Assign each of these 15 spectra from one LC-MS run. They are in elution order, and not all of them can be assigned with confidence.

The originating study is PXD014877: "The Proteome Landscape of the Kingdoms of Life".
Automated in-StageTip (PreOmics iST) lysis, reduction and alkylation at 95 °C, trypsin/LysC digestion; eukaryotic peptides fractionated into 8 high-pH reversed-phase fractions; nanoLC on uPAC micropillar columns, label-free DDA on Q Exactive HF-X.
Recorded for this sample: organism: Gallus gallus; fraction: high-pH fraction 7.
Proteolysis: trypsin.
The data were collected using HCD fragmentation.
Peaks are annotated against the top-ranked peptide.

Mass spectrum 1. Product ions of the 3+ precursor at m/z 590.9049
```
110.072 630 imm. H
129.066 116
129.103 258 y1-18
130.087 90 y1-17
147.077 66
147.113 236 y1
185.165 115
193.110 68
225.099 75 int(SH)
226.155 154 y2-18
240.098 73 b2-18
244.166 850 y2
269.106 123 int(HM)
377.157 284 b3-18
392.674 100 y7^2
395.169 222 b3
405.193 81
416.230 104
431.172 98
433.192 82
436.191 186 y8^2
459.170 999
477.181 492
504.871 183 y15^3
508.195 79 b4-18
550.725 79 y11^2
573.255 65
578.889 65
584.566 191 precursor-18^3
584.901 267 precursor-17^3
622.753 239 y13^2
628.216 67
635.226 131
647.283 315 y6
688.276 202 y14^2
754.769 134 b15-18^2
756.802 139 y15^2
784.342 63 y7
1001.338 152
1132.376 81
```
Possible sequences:
#1 EQHMGSGGDSHGC(cam)GEPK at M+1 - near certain
PTMs: carbamidomethylation on C13
Explained intensity: 65%
Bond coverage: 9 of 16

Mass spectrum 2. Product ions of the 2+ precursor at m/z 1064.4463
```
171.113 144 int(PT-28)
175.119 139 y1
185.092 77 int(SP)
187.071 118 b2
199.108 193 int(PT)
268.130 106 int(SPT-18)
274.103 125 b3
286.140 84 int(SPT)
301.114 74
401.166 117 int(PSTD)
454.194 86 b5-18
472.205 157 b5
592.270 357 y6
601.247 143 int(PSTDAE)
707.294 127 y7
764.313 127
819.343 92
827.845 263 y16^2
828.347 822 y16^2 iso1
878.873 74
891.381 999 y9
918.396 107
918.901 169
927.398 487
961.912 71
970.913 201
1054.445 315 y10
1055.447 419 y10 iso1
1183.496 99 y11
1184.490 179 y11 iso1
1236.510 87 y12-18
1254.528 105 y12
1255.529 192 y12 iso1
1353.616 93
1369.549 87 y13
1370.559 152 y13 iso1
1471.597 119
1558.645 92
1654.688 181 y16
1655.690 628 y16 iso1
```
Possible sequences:
#1 DASPTPSTDAEYPSN(deam)GSSADR at M+2 - likely

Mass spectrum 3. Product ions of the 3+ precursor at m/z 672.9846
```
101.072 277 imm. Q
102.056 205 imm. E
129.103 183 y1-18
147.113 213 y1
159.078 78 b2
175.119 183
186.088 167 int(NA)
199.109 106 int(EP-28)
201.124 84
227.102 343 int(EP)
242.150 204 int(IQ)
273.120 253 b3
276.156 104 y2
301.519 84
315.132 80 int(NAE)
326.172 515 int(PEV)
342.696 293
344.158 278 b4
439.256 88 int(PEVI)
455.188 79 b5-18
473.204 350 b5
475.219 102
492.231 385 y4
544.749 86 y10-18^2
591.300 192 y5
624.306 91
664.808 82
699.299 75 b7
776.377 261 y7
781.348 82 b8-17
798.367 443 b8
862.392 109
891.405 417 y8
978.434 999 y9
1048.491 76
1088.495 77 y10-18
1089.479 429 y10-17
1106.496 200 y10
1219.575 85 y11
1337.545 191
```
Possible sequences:
#1 ASNAEPEVIQSN(deam)GQVSEEK - near certain
PTMs: deamidation on N12
Explained intensity: 85%
Bond coverage: 14 of 18

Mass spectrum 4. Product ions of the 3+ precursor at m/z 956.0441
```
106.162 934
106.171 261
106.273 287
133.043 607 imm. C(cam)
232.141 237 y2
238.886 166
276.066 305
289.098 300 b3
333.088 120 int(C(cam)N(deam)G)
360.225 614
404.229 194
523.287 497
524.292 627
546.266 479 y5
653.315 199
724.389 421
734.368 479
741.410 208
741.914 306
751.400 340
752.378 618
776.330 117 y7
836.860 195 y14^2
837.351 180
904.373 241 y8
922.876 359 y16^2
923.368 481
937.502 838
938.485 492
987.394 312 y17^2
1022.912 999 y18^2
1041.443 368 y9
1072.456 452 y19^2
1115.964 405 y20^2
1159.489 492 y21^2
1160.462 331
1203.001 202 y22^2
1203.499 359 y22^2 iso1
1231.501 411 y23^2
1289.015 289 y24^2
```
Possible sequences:
#1 GAC(cam)N(deam)GSSSVAEGDIEEMEHQDDGQEGR at M+1 - very likely
PTMs: carbamidomethylation on C3 and deamidation on N4
Explained intensity: 44%
Bond coverage: 15 of 26

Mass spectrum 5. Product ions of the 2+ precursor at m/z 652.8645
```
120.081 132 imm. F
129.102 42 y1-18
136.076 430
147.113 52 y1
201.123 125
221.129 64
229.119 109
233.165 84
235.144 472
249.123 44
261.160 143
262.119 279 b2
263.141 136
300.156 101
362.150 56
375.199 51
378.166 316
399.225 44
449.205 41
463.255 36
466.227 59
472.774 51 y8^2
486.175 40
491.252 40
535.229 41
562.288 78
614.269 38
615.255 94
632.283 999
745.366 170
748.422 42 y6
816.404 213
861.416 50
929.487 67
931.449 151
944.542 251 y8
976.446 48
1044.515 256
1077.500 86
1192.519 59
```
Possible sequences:
#1 FNVPVSLESK(cam)K - long shot

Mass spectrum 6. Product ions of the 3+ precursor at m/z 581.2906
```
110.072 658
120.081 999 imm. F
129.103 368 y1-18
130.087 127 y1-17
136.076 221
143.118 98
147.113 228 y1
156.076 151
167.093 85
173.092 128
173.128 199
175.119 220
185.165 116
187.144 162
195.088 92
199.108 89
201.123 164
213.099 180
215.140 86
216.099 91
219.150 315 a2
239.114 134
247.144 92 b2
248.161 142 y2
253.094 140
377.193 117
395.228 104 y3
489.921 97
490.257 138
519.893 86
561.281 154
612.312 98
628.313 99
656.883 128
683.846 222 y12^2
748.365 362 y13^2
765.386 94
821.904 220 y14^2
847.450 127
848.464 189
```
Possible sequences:
#1 VFEGN(deam)RPTNSIMFTK - toss-up
#2 VFEGNRPTN(deam)SIMFTK - toss-up
Localization is not certain.

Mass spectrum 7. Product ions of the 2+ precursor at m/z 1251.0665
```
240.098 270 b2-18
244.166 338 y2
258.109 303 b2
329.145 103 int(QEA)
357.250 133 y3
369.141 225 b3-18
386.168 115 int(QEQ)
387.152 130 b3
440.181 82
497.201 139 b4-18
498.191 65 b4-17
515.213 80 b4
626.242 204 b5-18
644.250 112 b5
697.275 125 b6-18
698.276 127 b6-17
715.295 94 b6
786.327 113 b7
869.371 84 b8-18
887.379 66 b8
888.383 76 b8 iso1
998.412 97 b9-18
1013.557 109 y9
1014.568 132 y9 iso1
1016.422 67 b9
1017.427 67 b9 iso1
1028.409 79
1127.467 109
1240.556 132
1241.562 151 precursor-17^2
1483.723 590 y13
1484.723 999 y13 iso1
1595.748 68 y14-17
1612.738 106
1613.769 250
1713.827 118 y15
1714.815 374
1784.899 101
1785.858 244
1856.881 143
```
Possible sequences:
#1 EQEQEAATEPEEN(deam)GLEEEVLPK at M+2 - very likely
PTMs: deamidation on N13
Explained intensity: 77%
Bond coverage: 11 of 21

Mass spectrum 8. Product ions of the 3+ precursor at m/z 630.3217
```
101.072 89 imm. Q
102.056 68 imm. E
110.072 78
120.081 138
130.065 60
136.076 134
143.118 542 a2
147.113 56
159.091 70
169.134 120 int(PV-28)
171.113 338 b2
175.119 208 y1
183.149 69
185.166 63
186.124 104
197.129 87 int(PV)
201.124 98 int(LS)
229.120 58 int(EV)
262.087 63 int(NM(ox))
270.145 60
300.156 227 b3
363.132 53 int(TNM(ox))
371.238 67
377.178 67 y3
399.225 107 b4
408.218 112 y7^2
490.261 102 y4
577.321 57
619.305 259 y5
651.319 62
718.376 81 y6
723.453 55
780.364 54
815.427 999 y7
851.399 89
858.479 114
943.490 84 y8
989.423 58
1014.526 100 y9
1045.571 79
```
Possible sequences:
#1 GIEVLTNM(ox)AQPVELSDR at M+1 - near certain
PTMs: oxidation on M8
Explained intensity: 72%
Bond coverage: 11 of 16

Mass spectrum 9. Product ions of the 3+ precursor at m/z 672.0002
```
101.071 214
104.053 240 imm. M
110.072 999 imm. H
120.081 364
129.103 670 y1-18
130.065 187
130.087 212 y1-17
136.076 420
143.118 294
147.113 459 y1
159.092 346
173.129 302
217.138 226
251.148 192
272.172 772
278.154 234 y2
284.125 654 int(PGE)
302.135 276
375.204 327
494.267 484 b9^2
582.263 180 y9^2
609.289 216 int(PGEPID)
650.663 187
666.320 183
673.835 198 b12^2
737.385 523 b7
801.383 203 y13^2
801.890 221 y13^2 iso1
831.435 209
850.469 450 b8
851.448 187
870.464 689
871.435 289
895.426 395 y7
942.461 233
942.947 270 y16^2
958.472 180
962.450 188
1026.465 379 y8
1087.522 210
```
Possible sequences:
#1 KPGEPIDLHMVEIM(ox)EMK at M+1 - near certain
PTMs: oxidation on M14
Explained intensity: 52%
Bond coverage: 9 of 16

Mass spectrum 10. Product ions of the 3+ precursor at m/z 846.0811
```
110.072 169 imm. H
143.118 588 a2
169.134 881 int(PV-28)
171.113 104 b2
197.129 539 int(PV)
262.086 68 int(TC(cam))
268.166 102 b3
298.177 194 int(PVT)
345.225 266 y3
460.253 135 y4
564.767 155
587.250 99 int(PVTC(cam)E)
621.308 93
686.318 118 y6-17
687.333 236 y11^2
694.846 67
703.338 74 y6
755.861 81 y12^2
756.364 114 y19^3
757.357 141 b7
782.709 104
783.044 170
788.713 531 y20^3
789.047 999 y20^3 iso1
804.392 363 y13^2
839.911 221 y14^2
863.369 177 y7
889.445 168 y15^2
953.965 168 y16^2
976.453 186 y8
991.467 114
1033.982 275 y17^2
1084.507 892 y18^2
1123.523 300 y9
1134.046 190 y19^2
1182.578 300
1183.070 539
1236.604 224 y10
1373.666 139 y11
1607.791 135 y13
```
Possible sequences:
#1 GIPVTC(cam)EVAPHHLFLC(cam)QDDLGR at M+2 - near certain
PTMs: carbamidomethylation on C6 and carbamidomethylation on C16
Explained intensity: 85%
Bond coverage: 17 of 21

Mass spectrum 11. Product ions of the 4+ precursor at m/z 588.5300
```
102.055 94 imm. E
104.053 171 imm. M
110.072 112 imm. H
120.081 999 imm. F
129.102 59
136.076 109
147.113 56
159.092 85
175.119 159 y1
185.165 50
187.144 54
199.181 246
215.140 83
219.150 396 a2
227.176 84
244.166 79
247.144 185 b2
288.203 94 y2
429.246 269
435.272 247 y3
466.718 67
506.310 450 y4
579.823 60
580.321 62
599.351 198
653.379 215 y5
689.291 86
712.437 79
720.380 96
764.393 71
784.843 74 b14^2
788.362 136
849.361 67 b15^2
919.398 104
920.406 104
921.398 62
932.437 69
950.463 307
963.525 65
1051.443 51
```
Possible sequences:
#1 FVLEDGAHHM(ox)VDSNEFAFIR at M+1 - very likely
PTMs: oxidation on M10
Explained intensity: 54%
Bond coverage: 7 of 19

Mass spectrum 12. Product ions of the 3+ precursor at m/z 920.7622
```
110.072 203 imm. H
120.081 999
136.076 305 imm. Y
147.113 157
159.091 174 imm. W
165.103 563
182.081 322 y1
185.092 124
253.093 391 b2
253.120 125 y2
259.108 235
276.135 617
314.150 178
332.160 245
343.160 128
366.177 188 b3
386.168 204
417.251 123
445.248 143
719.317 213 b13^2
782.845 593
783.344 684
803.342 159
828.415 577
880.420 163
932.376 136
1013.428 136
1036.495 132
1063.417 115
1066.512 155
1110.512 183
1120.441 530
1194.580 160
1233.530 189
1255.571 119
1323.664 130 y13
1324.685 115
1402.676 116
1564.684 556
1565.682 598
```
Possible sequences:
#1 DHLTAATHWASMDPGVVHPELNGAAY - toss-up

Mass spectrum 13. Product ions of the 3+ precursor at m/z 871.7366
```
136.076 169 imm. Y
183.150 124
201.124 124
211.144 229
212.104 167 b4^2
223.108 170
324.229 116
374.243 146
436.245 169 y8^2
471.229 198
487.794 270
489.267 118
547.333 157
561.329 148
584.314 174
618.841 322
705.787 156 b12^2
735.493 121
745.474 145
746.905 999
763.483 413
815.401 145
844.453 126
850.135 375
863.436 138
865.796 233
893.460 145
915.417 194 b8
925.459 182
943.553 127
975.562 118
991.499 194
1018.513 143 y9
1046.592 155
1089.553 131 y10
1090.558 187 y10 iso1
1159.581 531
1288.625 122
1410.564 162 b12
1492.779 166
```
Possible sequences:
#1 EGVHYTEVC(cam)GYDIAM(ox)PNAGPLFR at M+1 - very likely
PTMs: carbamidomethylation on C9 and oxidation on M15
Explained intensity: 18%
Bond coverage: 6 of 22

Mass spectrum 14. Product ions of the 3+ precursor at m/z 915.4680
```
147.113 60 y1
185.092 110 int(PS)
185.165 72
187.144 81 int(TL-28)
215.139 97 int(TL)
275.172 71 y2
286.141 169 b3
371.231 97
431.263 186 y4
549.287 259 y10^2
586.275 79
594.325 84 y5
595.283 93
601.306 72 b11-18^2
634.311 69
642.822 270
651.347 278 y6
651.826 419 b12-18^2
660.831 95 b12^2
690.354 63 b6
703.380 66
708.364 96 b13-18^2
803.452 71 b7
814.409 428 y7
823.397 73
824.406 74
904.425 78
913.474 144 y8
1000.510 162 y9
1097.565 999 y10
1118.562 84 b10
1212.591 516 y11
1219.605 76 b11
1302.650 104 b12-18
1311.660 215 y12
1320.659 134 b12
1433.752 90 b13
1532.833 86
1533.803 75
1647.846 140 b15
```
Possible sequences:
#1 IGDIPH(cam)LNNSTTLVDPSVYGYGVQK - likely

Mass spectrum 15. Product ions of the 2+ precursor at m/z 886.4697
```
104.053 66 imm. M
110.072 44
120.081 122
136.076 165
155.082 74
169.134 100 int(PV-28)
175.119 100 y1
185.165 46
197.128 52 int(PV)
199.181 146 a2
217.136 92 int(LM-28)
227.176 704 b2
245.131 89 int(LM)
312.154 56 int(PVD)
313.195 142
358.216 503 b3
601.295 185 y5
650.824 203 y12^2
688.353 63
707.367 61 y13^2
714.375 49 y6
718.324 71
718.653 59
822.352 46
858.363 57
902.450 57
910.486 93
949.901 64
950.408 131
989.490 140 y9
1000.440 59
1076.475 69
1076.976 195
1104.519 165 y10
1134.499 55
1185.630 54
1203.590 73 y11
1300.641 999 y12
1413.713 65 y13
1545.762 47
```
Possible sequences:
#1 ILMLPVDSSTLPEAER at M+1 - near certain
PTMs: none
Explained intensity: 69%
Bond coverage: 9 of 15